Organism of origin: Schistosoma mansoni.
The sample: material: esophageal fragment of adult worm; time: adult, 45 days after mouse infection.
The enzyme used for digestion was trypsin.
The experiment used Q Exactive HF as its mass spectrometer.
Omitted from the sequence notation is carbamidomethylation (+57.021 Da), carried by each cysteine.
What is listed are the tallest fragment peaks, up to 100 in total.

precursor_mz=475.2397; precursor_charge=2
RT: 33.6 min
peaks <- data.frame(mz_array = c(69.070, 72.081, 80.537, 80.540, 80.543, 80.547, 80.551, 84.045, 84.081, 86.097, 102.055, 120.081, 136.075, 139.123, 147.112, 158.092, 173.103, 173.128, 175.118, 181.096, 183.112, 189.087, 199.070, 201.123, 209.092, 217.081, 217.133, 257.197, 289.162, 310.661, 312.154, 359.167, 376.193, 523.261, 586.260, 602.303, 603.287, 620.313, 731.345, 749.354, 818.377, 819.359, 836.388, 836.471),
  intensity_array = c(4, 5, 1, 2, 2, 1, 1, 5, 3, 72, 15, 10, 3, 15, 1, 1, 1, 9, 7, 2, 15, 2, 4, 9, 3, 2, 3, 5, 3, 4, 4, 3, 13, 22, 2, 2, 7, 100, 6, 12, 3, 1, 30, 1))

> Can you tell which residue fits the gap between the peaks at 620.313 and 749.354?
The difference is 129.041, which corresponds to glutamate (E), residue mass 129.043.

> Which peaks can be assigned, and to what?
175.12 -> y1+ +R, 289.16 -> y2+ +N, 376.19 -> y3+ +S, 523.26 -> y4+ +F, 620.31 -> y5+ +P, 310.66 -> y5++, 749.35 -> y6+ +E, 836.39 -> y7+ +S, 201.12 -> b2+ +IS, 158.09 -> y1-NH3+, 359.17 -> y3-NH3+, 602.30 -> y5-H2O+, 603.29 -> y5-NH3+, 731.35 -> y6-H2O+, 818.38 -> y7-H2O+, 819.36 -> y7-NH3+, 183.11 -> b2-H2O+, 312.15 -> b3-H2O+, 173.13 -> a2+, 189.09 -> internal SE-CO, 199.07 -> internal SE-H2O, 217.08 -> internal SE, 84.05 -> E-H2O immonium, 86.10 -> L/I immonium, 102.06 -> E immonium, 120.08 -> F immonium

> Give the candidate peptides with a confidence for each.
1) ISEPFSNR, probability 0.99

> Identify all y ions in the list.
y1, y2, y3, y4, y5, y6 and y7.

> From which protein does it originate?
Calreticulin (Q06814), residues 78 to 85 (shared; other genes: 1).

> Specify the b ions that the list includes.
b2.

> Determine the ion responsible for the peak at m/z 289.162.
The peak at m/z 289.162 belongs to y2+, i.e. the last 2 residues (NR), charge 1+.